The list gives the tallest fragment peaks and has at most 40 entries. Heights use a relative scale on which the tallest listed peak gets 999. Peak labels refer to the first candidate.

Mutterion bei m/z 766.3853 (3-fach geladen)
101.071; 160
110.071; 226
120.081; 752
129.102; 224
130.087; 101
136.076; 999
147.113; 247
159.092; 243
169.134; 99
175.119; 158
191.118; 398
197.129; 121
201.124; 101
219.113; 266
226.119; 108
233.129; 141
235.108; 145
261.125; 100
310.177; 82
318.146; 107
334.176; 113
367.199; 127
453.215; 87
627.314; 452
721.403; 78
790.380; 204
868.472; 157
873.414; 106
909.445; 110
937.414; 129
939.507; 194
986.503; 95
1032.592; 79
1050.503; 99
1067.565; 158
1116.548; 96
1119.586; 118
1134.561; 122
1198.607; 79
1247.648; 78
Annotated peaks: y1 +K at 147.11, y2 +Y at 310.18, y3 +G at 367.20, y5 +PY at 627.31, y6 +Y at 790.38, y7 +M(+15.99) at 937.41, y8 +L at 1050.50, b2 +AF at 219.11, b10 at 1134.56, b11 +L at 1247.65, y1-H2O at 129.10, y1-NH3 at 130.09, y7-CH4SO at 873.41, y8-CH4SO at 986.50, b10-H2O at 1116.55, a2 at 191.12, internal IS at 201.12, internal YP-CO at 233.13, internal YP at 261.13, internal PYG at 318.15, Q immonium at 101.07, H immonium at 110.07, F immonium at 120.08, Y immonium at 136.08
Proposed sequence: AFISIHSYSQLLM(+15.99)YPYGYK [high]
Formula: C110H157N23O29S
Monoisotopic mass: 2296.1238 Da
Error: +4.5 ppm
Matched intensity: 73%
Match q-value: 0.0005
Precursor neutral mass: 2296.134 Da
Order not shown by the fragments: A1-F2, I3-Q10, P15-Y16

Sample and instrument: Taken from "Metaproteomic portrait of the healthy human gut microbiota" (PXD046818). Peptides were produced with trypsin as the protease. Measured on orbitrap (HCD).